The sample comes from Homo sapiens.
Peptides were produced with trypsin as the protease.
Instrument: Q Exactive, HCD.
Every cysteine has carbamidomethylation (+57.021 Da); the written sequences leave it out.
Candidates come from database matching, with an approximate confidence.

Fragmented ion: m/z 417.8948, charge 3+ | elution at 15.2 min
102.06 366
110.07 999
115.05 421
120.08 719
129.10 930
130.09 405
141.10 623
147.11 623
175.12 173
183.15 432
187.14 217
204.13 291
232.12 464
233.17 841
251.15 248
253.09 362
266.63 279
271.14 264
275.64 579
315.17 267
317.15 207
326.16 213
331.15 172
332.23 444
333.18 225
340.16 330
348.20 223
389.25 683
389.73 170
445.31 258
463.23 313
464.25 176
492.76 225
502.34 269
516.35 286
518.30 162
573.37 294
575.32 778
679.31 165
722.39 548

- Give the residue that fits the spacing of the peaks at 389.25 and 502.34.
  For a gap of 113.09, the match is leucine or isoleucine (L/I), with residue mass 113.08.

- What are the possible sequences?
  1) TYEREALK(gg)K (99%)

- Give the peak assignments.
  102.06 [immonium E]; 129.10 [y1-H2O]; 130.09 [y1-NH3]; 147.11 [y1]; 266.63 [b4-H2O^2+]; 275.64 [b4^2+]; 331.15 [b5-H2O^2+]; 340.16 [b5^2+]; 389.25 [y2]; 502.34 [y3]; 573.37 [y4]; 679.31 [b5]

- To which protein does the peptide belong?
  Tight junction protein ZO-3 (TJP3, O95049), residues 887 to 895.

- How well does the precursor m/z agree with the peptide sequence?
  Taking 417.8946 as the calculated m/z, the error equals +0.5 ppm.

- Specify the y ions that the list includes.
  y1, y2, y3 and y4.

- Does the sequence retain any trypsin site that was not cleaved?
  missed=1; after R4.